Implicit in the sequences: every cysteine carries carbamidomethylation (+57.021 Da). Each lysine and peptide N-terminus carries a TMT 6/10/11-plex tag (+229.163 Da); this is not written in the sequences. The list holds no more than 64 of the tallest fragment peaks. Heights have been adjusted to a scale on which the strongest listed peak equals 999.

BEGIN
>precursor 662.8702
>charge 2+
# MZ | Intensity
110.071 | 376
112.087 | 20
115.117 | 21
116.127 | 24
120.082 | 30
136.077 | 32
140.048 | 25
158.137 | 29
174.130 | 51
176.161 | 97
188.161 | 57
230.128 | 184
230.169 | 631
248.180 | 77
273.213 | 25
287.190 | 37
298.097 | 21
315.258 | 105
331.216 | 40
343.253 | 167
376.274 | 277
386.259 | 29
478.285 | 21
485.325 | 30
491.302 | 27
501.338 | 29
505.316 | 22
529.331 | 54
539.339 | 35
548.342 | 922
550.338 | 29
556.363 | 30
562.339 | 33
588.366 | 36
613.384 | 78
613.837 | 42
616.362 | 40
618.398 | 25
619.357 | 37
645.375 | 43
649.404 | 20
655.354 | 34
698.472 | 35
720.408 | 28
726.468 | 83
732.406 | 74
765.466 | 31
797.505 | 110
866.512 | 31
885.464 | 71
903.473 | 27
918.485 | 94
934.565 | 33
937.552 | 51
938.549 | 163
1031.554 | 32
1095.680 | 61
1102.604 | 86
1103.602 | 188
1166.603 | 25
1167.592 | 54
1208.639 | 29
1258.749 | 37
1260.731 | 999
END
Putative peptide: LWSM(+15.99)ADK
Certainty: 90%
Modifications: oxidation on M4; Formula: C54[13C]8H99N11[15N]2O16S; Calculated monoisotopic mass: 1323.7263 Da; Cleavages seen: 6 of 6; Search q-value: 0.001; Organism: Nematostella vectensis; Neutral mass: 1323.726 Da; Stretches of unproven order: none
Assignments: 230.169 -> tag ion | 376.274 -> y1 | 343.253 -> b1 | 315.258 -> a1 | 918.485 -> y6-CH4SO | 732.406 -> y5-CH4SO | 885.464 -> b6-CH4SO | 529.331 -> b2 | 645.375 -> y4-CH4SO | 616.362 -> b3 | 588.366 -> a3 | 562.339 -> y3 | 501.338 -> a2 | 491.302 -> y2

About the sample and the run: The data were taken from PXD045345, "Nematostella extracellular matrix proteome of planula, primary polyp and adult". The analysed material came from Nematostella vectensis. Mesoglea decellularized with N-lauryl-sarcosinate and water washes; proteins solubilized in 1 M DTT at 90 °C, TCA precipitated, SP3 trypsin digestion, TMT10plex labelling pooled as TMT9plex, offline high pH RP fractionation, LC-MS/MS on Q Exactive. Protease for the digest: trypsin. Spectra from Q Exactive.